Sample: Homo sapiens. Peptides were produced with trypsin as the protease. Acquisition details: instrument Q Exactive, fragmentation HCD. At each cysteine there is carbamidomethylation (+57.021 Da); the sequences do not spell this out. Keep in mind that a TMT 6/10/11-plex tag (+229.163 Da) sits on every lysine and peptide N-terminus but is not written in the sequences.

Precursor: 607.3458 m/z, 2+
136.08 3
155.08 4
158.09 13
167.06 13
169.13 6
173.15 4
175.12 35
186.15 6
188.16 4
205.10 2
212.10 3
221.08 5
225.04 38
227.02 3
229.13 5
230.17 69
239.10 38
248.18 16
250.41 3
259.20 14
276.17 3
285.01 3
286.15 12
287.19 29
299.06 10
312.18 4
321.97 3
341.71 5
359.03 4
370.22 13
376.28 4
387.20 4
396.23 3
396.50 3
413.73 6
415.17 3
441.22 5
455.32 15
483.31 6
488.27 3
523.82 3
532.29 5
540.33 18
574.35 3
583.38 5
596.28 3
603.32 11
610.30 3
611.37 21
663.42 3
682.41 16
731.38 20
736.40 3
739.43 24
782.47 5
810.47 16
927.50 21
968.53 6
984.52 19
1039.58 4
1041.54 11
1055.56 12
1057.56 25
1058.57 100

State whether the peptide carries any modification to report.
The answer is no.

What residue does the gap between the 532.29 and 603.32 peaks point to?
Delta = 71.03; match: alanine (A) (residue mass 71.04).

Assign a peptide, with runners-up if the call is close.
GPVGAAGATGAR (confidence 99%)

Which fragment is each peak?
  158.09 y(1)-NH3
  175.12 y(1)
  229.13 y(2)-NH3
  230.17 cleaved tag
  259.20 a(1)
  286.15 y(3)-NH3
  287.19 b(1)
  387.20 y(4)-NH3
  396.23 internal-PVGAA
  455.32 a(3)
  483.31 b(3)
  532.29 y(6)
  540.33 b(4)
  583.38 a(5)
  603.32 y(7)
  611.37 b(5)
  682.41 b(6)
  731.38 y(9)
  739.43 b(7)
  782.47 a(8)
  810.47 b(8)
  927.50 y(11)
  968.53 b(10)
  1039.58 b(11)

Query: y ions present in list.
y1, y6, y7, y9 and y11.

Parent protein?
Collagen alpha-2(I) chain (COL1A2, P08123), residues 331 to 342.